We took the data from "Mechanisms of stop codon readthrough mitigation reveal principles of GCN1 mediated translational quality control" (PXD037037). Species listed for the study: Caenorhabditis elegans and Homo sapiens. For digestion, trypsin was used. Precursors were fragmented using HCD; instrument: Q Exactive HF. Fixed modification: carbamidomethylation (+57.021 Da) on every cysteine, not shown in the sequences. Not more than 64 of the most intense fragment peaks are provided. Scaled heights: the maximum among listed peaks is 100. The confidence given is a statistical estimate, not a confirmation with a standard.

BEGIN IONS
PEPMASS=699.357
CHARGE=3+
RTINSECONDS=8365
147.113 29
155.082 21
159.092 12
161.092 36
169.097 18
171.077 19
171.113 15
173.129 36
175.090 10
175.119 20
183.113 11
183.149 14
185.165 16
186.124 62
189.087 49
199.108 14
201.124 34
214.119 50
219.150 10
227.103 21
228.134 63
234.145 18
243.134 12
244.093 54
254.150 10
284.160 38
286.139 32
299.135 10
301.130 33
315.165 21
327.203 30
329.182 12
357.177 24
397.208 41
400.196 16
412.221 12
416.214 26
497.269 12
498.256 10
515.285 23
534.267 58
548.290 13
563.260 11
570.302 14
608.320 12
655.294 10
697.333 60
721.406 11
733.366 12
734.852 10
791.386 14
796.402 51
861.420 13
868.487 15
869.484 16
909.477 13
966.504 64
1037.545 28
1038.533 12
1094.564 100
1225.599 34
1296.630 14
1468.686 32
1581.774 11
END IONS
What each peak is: y(10) = 1094.564 | y(8) = 966.504 | internal IN = 228.134 | internal NV-CO = 186.124 | y(5) = 697.333 | y(4) = 534.267 | internal GDA = 244.093 | y(6) = 796.402 | internal NV = 214.119 | b(2) = 189.087 | y(3) = 397.208 | b(3)-H2O = 284.160 | internal SI-CO = 173.129 | a(2) = 161.092 | y(11) = 1225.599 | internal SI = 201.124 | internal YH = 301.130 | internal LGD = 286.139 | y(14) = 1468.686 | internal INV = 327.203 | y(1) = 147.113 | y(9) = 1037.545 | b(4) = 416.214 | internal LGDA = 357.177 | b(5) = 515.285 | internal SIN = 315.165 | b(2)-H2O = 171.077 | y(2) = 234.145 | internal VYH = 400.196 | internal LG = 171.113 | y(15) 2+ = 791.386 | y(3) 2+ = 199.108 | y(12) = 1296.630 | y(7) = 909.477 | b(5)-H2O = 497.269 | internal VYHY = 563.260 | y(15) = 1581.774 | internal SI-H2O = 183.113 | y(14) 2+ = 734.852 | b(5)-NH3 = 498.256
Ranked matches:
1) TSINVLGDAMGAGIVYHYSK: secure
Modified residues: none | Molecular formula: C93H146N24O29S | Calculated monoisotopic mass: 2095.0408 Da | Intensity explained: 80% | Bond coverage: 16 of 19 | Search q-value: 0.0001 | Precursor neutral mass: 2095.049 Da